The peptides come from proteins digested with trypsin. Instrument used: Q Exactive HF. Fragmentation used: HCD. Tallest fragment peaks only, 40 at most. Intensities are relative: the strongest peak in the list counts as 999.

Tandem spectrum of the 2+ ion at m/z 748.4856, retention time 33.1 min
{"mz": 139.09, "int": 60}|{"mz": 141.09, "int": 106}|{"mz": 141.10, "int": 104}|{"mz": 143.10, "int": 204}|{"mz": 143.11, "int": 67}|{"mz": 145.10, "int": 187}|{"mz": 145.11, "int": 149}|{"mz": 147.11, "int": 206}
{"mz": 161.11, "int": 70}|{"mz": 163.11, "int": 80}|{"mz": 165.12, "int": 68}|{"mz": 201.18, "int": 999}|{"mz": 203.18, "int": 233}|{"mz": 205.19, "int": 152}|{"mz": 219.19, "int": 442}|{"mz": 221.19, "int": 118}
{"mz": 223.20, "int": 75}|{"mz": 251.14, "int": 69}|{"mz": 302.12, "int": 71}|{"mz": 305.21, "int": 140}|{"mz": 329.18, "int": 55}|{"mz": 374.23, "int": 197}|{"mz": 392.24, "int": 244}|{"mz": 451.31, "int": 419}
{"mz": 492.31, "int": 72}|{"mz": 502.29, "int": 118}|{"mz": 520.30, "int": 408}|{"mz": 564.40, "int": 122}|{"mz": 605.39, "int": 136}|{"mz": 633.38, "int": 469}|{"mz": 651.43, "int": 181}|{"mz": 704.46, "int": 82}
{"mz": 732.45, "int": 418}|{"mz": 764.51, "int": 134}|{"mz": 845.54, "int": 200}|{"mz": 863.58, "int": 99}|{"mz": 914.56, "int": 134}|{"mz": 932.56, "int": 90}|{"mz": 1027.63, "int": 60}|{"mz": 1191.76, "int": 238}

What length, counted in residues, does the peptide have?
A total of 8 residues.

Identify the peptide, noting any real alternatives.
* [+304.2054]-SQLVLSLK[+304.2054] (very strong, 99%)

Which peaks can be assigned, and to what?
* 305.21 = cleaved tag
* 392.24 = b1
* 451.31 = y1
* 492.31 = a2
* 502.29 = b2-H2O
* 520.30 = b2
* 564.40 = y2
* 605.39 = a3
* 633.38 = b3
* 651.43 = y3
* 704.46 = a4
* 732.45 = b4
* 764.51 = y4
* 845.54 = b5
* 863.58 = y5
* 914.56 = b6-H2O
* 932.56 = b6
* 1027.63 = b7-H2O

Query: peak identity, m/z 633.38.
The peak at m/z 633.38 belongs to b3, i.e. the first 3 residues (SQL), charge 1+.

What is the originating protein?
Small ribosomal subunit protein uS8 (rpsH, B0JHZ0), residues 58 to 65.

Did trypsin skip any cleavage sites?
No missed cleavages.